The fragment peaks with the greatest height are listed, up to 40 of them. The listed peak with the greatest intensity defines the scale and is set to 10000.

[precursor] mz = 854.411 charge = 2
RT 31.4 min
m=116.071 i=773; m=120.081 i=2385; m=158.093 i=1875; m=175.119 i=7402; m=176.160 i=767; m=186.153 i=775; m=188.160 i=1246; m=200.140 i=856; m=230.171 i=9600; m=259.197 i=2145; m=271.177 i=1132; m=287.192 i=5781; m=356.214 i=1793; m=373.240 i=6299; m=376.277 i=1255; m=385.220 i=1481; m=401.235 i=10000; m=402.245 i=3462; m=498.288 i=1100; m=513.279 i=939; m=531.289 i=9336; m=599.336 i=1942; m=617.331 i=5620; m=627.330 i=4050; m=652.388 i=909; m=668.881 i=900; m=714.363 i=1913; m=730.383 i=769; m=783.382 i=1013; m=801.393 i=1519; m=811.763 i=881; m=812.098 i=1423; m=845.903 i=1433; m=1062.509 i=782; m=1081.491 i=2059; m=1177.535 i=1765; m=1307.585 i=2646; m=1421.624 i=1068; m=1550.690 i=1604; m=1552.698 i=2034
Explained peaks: 120.081 = imm F | 158.093 = y1-NH3 | 175.119 = y1 | 230.171 = cleaved tag | 259.197 = a1 | 271.177 = y2-NH3 | 287.192 = b1 | 373.240 = a2 | 385.220 = y3-NH3 | 401.235 = b2 | 402.245 = y3 | 498.288 = b3 | 513.279 = y4-H2O | 531.289 = y4 | 599.336 = a4 | 627.330 = b4 | 714.363 = b5 | 783.382 = b6-H2O | 801.393 = b6 | 845.903 = parent-NH3++ | 1062.509 = b8 | 1081.491 = y9 | 1177.535 = b9 | 1307.585 = y11 | 1421.624 = y12
Hits:
  (tmt)-GNPESSFNDENLR (near certain)
Mods: a TMT 6/10/11-plex tag on the N-terminus; Explained intensity: 79%; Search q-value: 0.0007; Observed mass: 1706.807 Da

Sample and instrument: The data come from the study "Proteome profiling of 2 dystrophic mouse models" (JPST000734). Sample species: Mus musculus. Sample conditions: strain: C57BL/6 background; material: tibialis anterior muscle; health: mixed: healthy and Duchenne muscular dystrophy models; multiplexed genotypes: wild type, mdx, mdx52 (3 mice each); fraction: IEF fraction 25. Digestion of the proteins employed trypsin. Peptides were fragmented with HCD and the spectra were recorded on Q Exactive.